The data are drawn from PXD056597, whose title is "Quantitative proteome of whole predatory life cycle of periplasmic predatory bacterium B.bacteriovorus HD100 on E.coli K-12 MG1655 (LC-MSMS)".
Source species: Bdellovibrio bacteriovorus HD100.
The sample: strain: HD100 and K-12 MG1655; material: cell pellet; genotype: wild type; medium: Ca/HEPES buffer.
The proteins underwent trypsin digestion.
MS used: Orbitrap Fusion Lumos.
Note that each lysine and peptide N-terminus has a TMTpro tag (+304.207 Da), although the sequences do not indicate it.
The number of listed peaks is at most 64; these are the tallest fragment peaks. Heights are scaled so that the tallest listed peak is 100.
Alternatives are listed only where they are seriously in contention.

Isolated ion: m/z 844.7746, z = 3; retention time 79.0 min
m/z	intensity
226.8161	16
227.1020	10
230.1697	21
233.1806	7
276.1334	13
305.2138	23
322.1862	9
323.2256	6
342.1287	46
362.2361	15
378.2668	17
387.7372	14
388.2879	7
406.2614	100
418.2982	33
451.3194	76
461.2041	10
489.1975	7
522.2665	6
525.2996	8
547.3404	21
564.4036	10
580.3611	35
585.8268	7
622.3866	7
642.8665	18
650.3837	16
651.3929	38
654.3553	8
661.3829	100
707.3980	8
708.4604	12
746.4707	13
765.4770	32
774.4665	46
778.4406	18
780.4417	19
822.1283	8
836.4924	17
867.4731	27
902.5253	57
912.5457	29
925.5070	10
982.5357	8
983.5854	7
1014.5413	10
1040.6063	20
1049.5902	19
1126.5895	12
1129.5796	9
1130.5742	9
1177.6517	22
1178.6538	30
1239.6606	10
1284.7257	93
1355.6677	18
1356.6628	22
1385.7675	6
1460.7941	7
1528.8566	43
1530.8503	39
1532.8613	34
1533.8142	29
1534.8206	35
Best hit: IENIQFQPEDFSEAEK - near certain
Share of listed intensity explained: 45%
Bonds covered: 13 of 15
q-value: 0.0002
From protein: Flagellar M-ring protein (fliF, Q6MHY0)
Position in protein: 414-429
Precursor neutral mass: 2531.302 Da
Fragment ions:
  451.3194 y1+
  580.3611 y2+
  651.3929 y3+
  780.4417 y4+
  867.4731 y5+
  1014.5413 y6+
  1355.6677 y9+
  418.2982 b1+
  547.3404 b2+
  661.3829 b3+
  774.4665 b4+
  902.5253 b5+
  1049.5902 b6+
  1177.6517 b7+
  746.4707 a4+
  342.1287 int. PED
  489.1975 int. PEDF
  305.2138 intact tag
  1178.6538 b7+ iso1
  1356.6628 y9+ iso1
Likely co-fragmented peptide: TPFGAFGGSLK (2+), giving y2+ 564.4036, b3+ 650.3837, y4+ 708.4604, y5+ 765.4770, b5+ 778.4406, y6+ 912.5457, b6+ 925.5070, b7+ 982.5357, y7+ 983.5854, y8+ 1040.6063, b9+ 1126.5895, b10+ 1239.6606, y10+ 1284.7257